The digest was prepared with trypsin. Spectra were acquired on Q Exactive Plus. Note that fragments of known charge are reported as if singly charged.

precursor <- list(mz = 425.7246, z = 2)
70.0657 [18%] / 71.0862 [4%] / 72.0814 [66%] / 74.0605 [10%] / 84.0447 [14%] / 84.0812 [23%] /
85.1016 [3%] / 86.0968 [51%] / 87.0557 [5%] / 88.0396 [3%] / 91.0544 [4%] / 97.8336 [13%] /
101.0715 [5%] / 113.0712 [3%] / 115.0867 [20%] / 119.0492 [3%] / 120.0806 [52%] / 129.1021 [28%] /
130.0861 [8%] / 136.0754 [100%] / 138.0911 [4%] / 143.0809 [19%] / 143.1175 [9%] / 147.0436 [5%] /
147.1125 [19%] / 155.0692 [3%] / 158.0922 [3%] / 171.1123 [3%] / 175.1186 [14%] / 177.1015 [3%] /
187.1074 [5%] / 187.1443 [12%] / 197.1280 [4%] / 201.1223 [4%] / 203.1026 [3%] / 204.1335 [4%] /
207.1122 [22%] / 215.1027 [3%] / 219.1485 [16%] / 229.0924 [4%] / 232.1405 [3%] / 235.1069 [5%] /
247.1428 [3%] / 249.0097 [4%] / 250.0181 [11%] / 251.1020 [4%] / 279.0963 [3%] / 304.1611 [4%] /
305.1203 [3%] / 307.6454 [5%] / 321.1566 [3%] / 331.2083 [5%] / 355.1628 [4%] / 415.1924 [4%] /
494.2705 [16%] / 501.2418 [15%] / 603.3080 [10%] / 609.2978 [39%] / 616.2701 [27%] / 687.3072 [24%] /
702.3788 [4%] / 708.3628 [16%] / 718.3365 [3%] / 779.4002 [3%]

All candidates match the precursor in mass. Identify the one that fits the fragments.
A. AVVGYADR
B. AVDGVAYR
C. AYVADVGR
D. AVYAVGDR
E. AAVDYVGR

E, sequence AAVDYVGR. b and y ions matched in the spectrum: 3 for A, 3 for B, 5 for C, 3 for D and 8 for E.

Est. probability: 0.99
Fragment annotation: 136.0754 imm Y, 72.0814 imm V, 609.2978 y5, 115.0867 a2, 143.0809 b2, 708.3628 y6, 494.2705 y4, 175.1186 y1, 331.2083 y3, 88.0396 imm D, 232.1405 y2, 158.0922 y1-NH3, 779.4002 y7